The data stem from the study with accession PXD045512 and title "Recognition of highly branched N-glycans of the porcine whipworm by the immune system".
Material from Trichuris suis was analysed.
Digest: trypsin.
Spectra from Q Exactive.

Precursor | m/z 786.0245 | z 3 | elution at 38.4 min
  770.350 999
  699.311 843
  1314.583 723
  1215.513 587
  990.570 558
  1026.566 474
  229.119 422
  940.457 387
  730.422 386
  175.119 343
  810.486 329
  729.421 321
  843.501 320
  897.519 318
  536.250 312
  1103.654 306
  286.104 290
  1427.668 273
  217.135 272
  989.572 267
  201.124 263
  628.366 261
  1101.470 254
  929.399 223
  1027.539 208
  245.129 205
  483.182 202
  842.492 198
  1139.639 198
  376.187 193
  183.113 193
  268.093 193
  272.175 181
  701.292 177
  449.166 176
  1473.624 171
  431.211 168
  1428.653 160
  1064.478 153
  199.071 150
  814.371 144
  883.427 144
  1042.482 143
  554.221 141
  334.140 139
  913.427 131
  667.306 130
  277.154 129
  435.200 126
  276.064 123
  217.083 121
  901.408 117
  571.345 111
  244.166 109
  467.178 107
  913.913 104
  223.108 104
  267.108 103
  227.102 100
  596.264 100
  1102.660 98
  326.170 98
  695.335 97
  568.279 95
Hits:
- LDFASEEHIVN[Deamidated]C[Carbamidomethyl]GLAYTMER (99%)
Modified residues: deamidation on N11 and carbamidomethylation on C12
Theoretical neutral mass: 2355.0511 Da
Error: +0.2 ppm
Backbone bonds with an ion: 12 of 19
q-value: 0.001
Observed mass: 2355.052 Da
Ions assigned:
175.119  y1+
199.071  SE-H2O internal
201.124  a2+
217.083  SE internal
229.119  b2+
267.108  EH internal
276.064  N[Deamidated]C[Carbamidomethyl] internal
334.140  DFA internal
376.187  b3+
435.200  y3+
483.182  SEEH internal
536.250  y4+
699.311  y5+
770.350  y6+
883.427  y7+
901.408  a8+
929.399  b8+
940.457  y8+
1042.482  b9+
1064.478  y18++
1215.513  y10+
1314.583  y11+
1427.668  y12+
1473.624  b13+